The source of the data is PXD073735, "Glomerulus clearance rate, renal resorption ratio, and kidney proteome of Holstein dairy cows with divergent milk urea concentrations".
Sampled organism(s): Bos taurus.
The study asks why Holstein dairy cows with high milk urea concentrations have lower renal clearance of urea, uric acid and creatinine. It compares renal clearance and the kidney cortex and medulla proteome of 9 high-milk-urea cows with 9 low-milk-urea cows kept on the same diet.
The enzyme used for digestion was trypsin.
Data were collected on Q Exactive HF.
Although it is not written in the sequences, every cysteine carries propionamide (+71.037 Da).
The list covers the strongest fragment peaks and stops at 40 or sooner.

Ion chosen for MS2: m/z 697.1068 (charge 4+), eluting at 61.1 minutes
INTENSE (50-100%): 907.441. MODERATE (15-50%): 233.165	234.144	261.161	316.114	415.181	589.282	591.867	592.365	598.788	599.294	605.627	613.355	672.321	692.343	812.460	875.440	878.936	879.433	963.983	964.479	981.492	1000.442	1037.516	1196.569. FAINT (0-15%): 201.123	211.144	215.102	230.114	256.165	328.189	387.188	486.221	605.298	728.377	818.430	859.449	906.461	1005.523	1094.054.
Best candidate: LAAEDVIFIGPDTHAIQAM(+15.99)GDKIESK
Probability: 90%
Alternatives: -
Chemical formula: C122H197N31O41S; Precursor error: -0.8 ppm; Intensity explained: 50%; Organism: Bos taurus; Residues whose order the peaks leave open: L1-A3, E4-V6, P11-M19, G20-E24, S25-K26
Labelled peaks: y2 (234.144), b3 (256.165), internal-AED (316.114), internal-AEDV (415.181), b6 (599.294), y17^3+ (605.298), b8 (859.449), y17-CH4SO^2+ (875.440), y16^2+ (878.936), y16^2+ isotope (879.433), y17^2+ (907.441), y18^2+ (963.983), y18^2+ isotope (964.479), b19^2+ (1005.523), y19^2+ (1037.516), y20^2+ (1094.054)